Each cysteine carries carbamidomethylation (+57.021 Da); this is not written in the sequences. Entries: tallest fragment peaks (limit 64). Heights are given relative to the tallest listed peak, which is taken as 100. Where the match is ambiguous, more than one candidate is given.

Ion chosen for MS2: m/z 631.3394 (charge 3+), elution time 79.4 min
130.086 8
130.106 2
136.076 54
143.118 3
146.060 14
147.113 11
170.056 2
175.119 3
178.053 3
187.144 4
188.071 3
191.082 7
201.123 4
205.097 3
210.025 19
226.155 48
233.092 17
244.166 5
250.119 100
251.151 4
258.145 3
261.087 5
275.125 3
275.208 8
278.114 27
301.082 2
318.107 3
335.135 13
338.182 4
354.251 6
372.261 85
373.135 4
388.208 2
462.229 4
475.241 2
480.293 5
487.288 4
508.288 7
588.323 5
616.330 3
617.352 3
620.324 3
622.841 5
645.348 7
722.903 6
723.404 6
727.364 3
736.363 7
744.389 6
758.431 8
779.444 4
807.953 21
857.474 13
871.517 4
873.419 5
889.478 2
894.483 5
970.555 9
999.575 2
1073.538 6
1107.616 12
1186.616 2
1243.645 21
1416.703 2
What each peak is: y1+ (147.11) | y2+ (275.21) | y3+ (372.26) | y4+ (487.29) | y5+ (616.33) | y6+ (744.39) | y7+ (857.47) | y8+ (970.56) | y9+ (1107.62) | y10++ (622.84) | y12++ (722.90) | y13++ (779.44) | y14++ (807.95) | y15++ (889.48) | b2+ (278.11) | b3+ (335.14) | y1-NH3+ (130.09) | y3-H2O+ (354.25) | y6-NH3+ (727.36) | b2-NH3+ (261.09) | b3-NH3+ (318.11) | a2+ (250.12) | int(LS) (201.12) | int(PK) (226.16) | int(LH) (251.15) | int(GLS) (258.15) | int(HH) (275.13) | int(SLH) (338.18) | int(QED) (373.14) | int(LHH) (388.21) | int(SLHH) (475.24) | immonium Y (136.08) | y12++ isotope (723.40)
Ranking:
  NYGLSLHHIIQEDPKK: 99%
Formula: C85H134N24O25
Calculated monoisotopic mass: 1890.9952 Da
Precursor mass error: +0.6 ppm
Bonds covered: 14 of 15
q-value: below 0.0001
From protein: [acyl-carrier-protein] S-malonyltransferase (LtaPh_3535100, A0A640KTC9)
Protein positions: 41-56
Observed mass: 1890.996 Da

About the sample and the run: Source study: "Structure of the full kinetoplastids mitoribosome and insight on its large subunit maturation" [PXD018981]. Organisms in this study: Leishmania tarentolae and Trypanosoma cruzi cruzi. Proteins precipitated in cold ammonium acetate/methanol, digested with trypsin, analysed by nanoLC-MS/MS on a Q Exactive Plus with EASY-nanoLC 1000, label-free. Digested with trypsin. Tandem mass spectra were obtained by HCD.